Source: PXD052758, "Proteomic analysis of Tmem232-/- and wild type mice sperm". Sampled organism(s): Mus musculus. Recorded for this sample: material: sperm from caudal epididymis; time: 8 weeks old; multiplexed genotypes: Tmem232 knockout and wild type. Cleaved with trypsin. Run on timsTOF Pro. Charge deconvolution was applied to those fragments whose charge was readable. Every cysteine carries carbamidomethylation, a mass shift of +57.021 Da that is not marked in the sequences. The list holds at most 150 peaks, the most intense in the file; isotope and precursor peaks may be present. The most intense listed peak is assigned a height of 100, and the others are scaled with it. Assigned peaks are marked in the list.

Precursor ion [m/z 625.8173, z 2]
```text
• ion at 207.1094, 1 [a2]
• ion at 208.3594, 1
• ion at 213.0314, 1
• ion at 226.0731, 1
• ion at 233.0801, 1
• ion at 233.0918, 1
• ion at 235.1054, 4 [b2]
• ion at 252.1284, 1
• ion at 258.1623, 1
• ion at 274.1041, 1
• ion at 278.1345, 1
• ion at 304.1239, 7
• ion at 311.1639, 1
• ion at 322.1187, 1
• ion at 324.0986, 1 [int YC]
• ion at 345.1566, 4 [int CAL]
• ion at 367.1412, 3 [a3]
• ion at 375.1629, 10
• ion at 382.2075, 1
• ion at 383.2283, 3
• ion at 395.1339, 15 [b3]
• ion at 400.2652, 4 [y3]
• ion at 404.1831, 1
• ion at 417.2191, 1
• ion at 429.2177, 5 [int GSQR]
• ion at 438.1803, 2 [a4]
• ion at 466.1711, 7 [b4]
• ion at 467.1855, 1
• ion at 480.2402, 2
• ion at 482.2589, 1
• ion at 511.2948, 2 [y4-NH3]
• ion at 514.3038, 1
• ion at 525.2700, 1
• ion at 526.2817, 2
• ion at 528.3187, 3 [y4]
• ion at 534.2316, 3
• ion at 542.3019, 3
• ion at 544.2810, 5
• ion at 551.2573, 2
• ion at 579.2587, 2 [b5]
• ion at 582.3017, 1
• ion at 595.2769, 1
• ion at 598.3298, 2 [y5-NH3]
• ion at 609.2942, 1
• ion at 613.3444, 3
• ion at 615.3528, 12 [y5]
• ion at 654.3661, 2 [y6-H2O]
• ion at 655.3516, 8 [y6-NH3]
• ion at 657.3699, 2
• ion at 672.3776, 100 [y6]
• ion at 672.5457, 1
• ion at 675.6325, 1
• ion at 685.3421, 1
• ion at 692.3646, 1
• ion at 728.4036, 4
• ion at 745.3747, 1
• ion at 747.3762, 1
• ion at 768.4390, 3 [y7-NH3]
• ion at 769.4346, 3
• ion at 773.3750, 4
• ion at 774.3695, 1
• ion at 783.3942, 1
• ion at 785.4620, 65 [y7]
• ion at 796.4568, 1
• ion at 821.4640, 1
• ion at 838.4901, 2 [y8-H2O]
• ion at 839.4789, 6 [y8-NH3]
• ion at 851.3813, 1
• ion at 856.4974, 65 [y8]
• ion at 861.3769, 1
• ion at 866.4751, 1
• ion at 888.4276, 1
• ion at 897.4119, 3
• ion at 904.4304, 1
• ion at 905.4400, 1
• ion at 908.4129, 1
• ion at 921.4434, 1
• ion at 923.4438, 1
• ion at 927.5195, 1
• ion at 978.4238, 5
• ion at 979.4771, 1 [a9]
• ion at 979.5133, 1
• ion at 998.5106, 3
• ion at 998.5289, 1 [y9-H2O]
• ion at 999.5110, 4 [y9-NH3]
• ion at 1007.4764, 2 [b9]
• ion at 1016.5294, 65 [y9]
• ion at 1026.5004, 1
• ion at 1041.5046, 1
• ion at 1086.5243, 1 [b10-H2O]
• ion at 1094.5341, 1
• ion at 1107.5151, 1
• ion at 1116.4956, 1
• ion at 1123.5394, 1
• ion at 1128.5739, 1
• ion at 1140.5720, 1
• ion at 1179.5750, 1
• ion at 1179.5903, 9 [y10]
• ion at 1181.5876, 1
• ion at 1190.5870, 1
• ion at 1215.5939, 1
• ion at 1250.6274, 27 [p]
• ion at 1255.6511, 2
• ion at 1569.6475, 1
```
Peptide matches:
1. AYCALGSQRPK	99%
Elemental formula: C53H87N17O16S
Error: -3.0 ppm
Matched intensity: 80%
Source protein: Aldo-keto reductase family 1, member C19 (Akr1c19, G3X9Y6)
Protein positions: 215-225
Cleavage: one end was not made by the enzyme